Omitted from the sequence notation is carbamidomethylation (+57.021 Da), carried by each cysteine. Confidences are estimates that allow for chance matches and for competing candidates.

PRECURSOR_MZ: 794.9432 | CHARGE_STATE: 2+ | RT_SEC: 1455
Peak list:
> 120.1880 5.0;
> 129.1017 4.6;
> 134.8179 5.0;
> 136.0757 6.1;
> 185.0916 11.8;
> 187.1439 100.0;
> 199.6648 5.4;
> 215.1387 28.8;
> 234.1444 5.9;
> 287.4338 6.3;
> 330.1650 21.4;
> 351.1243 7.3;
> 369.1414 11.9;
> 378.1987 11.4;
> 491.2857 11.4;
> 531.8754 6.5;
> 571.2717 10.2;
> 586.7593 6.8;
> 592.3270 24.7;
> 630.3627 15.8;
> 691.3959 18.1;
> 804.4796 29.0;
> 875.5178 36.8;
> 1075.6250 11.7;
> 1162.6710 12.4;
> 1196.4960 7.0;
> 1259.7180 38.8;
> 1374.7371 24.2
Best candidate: TIDPSSLALVTLGSSK [99%]
Modified residues: none
Formula: C69H121N17O25
Monoisotopic mass: 1587.8720 Da
Share of listed intensity explained: 84%
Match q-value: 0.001
Protein match: Nuclear pore membrane glycoprotein 210 (nup210.L, A0A8J0U374)
Ions assigned:
- 129.1017: y1-H2O
- 185.0916: internal-PS
- 187.1439: a2
- 215.1387: b2
- 234.1444: y2
- 330.1650: b3
- 378.1987: y4
- 491.2857: y5
- 592.3270: y6
- 630.3627: y13^2+
- 691.3959: y7
- 804.4796: y8
- 875.5178: y9
- 1075.6250: y11
- 1162.6710: y12
- 1259.7180: y13
- 1374.7371: y14

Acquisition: Taxon: Xenopus laevis. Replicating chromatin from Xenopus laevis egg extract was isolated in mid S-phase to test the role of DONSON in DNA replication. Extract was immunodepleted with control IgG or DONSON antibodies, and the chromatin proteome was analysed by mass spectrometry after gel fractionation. Experimental condition: material: egg extract replicating chromatin; fraction: band 04. The peptides come from proteins digested with trypsin. What were the spectra measured on? Orbitrap Fusion Lumos.